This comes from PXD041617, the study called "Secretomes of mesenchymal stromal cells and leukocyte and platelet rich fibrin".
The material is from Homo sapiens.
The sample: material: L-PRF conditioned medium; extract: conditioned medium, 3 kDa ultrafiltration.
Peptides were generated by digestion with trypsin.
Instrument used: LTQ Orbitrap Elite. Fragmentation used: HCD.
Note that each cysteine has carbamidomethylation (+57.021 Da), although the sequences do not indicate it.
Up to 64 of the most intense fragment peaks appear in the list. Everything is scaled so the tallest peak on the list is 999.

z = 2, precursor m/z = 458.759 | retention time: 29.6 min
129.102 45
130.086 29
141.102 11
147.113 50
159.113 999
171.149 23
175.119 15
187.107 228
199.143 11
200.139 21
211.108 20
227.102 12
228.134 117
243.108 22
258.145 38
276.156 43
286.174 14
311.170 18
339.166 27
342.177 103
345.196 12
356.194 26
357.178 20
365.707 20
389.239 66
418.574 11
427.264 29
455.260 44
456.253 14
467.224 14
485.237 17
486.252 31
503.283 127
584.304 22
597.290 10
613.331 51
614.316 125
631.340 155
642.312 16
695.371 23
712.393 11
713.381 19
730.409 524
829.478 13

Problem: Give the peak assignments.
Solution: [(147.113, "y(1)"), (276.156, "y(2)"), (389.239, "y(3)"), (503.283, "y(4)"), (631.340, "y(5)"), (730.409, "y(6)"), (365.707, "y(6)^2"), (829.478, "y(7)"), (187.107, "b(2)"), (286.174, "b(3)"), (129.102, "y(1)-H2O"), (130.086, "y(1)-NH3"), (258.145, "y(2)-H2O"), (486.252, "y(4)-NH3"), (613.331, "y(5)-H2O"), (614.316, "y(5)-NH3"), (712.393, "y(6)-H2O"), (713.381, "y(6)-NH3"), (159.113, "a(2)"), (171.149, "internal-VV-CO"), (199.143, "internal-VV"), (200.139, "internal-VQ-CO"), (228.134, "internal-VQ"), (243.108, "internal-QN"), (339.166, "internal-NLE-H2O"), (342.177, "internal-VQN"), (356.194, "internal-QNL"), (357.178, "internal-NLE"), (455.260, "internal-VQNL"), (485.237, "internal-QNLE")]

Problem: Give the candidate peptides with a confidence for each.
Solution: {"SVVQNLEK": "99%"}

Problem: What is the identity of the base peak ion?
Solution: It is a(2) at m/z 159.113: the first 2 residues (SV), charge 1+, minus CO.